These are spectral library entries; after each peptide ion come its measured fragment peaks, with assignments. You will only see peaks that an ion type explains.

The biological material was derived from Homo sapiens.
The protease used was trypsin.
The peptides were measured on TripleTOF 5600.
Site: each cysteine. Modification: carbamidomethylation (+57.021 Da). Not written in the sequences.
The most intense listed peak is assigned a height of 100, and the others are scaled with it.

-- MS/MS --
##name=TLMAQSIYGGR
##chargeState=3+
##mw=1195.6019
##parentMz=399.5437
Ion m/z | Int. | ion
---: | ---: | ---:
136.079 | 5 | imm Y
175.119 | 3 | y1
187.146 | 10 | a2
215.139 | 8 | b2
226.620 | 5 | y4(2+)
272.140 | 3 | y3-NH3
289.164 | 16 | y3
346.175 | 3 | b3
418.180 | 4 | int MAQS
435.204 | 4 | y4-NH3
452.228 | 100 | y4
545.285 | 5 | b5
565.319 | 7 | y5
614.294 | 3 | b6-H2O
632.299 | 7 | b6
652.351 | 9 | y6
727.396 | 3 | b7-H2O
745.399 | 4 | b7
780.394 | 3 | y7
851.440 | 4 | y8
Probability: 0.99

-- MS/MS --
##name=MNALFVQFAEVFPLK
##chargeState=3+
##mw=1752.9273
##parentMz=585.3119
Ion m/z | Int. | ion
---: | ---: | ---:
86.094 | 48 | imm L/I
120.079 | 100 | imm F
317.128 | 31 | b3
357.248 | 69 | y3
430.207 | 31 | b4
447.225 | 31 | int FAEV
504.314 | 56 | y4
560.251 | 23 | b5-NH3
577.268 | 38 | b5
603.375 | 40 | y5
732.432 | 76 | y6
803.426 | 31 | y14-NH3(2+)
803.467 | 57 | y7
950.513 | 84 | y8
Probability: 0.99

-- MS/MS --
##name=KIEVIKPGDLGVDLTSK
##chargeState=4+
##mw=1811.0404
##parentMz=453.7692
Ion m/z | Int. | ion
---: | ---: | ---:
84.081 | 6 | imm K-NH3
86.098 | 12 | imm L/I
129.103 | 12 | y1-H2O
147.114 | 4 | y1
216.138 | 4 | y2-H2O
234.144 | 10 | y2
242.189 | 4 | b2
282.156 | 3 | y5(2+)
330.167 | 3 | int DLT
331.695 | 5 | y6(2+)
335.195 | 25 | y3
398.210 | 3 | int KPGD
430.263 | 3 | y4-H2O
442.311 | 3 | a4
448.279 | 23 | y4
470.305 | 7 | b4
490.798 | 28 | b9(2+)
545.295 | 7 | y5-H2O
547.344 | 7 | b10(2+)
563.311 | 100 | y5
566.843 | 8 | b11-H2O(2+)
575.854 | 44 | b11(2+)
583.383 | 31 | b5
625.388 | 6 | b12(2+)
662.381 | 12 | y6
682.894 | 13 | b13(2+)
711.490 | 4 | b6
719.384 | 8 | y7
Probability: 0.99

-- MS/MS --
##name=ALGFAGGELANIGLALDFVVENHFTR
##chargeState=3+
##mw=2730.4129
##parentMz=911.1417
Ion m/z | Int. | ion
---: | ---: | ---:
86.094 | 44 | imm L/I
120.079 | 28 | imm F
185.129 | 44 | b2
242.151 | 33 | b3
300.157 | 46 | int GEL
499.262 | 24 | b6-H2O
528.226 | 22 | int ENHF
560.297 | 33 | y4
674.324 | 46 | y5
803.381 | 55 | y6
809.420 | 23 | y14(2+)
902.451 | 50 | y7
922.977 | 18 | y16(2+)
1001.531 | 100 | y8
1136.605 | 33 | y21(2+)
1148.592 | 78 | y9
1263.610 | 56 | y10
1376.698 | 79 | y11
1447.747 | 56 | y12
Probability: 0.99